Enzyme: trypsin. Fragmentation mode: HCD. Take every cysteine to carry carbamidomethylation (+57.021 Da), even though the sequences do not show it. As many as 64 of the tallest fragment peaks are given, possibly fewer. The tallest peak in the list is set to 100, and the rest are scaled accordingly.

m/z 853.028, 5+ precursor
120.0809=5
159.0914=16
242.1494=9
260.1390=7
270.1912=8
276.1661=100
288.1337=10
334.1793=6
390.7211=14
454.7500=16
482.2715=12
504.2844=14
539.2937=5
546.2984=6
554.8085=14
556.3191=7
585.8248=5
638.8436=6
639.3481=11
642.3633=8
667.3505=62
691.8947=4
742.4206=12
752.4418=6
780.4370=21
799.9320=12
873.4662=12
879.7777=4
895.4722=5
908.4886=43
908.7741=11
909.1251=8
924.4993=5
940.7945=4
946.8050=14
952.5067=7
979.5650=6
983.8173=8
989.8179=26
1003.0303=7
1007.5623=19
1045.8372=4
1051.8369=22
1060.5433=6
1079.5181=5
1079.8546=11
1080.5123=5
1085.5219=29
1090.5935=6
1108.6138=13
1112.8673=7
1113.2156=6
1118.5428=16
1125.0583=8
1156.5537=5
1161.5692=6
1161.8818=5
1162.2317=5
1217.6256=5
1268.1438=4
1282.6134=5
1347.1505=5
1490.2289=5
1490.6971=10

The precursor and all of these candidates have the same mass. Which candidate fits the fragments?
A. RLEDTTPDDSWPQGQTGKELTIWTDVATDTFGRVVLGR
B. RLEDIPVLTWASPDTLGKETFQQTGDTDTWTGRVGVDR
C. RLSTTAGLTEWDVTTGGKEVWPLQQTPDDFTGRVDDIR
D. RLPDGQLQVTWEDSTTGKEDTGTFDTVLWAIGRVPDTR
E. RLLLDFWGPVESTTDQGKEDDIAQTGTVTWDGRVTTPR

Pick D, RLPDGQLQVTWEDSTTGKEDTGTFDTVLWAIGRVPDTR.

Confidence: almost certain, 99%
Peaks accounted for: 120.08 -> imm(F), 159.09 -> imm(W), 242.15 -> internal QL, 260.14 -> internal TW-CO, 270.19 -> b2, 276.17 -> y2, 288.13 -> internal TW, 334.18 -> b6^2, 390.72 -> b7^2, 454.75 -> b8^2, 482.27 -> b4, 504.28 -> b9^2, 539.29 -> b5, 546.30 -> b10-NH3^2, 554.81 -> b10^2, 585.82 -> y10^2, 638.84 -> b11-H2O^2, 642.36 -> y11^2, 667.35 -> b6, 691.89 -> y12^2, 742.42 -> y13^2, 752.44 -> a7, 780.44 -> b7, 799.93 -> y14^2, 873.47 -> y15^2, 908.49 -> b8, 946.81 -> y26^3, 952.51 -> y17^2, 979.57 -> a9, 989.82 -> y27^3, 1003.03 -> y18^2, 1007.56 -> b9, 1051.84 -> y28^3, 1060.54 -> y19^2, 1085.52 -> y29^3, 1090.59 -> b10-H2O, 1108.61 -> b10, 1118.54 -> y30^3, 1125.06 -> y20^2, 1217.63 -> y22^2, 1268.14 -> y23^2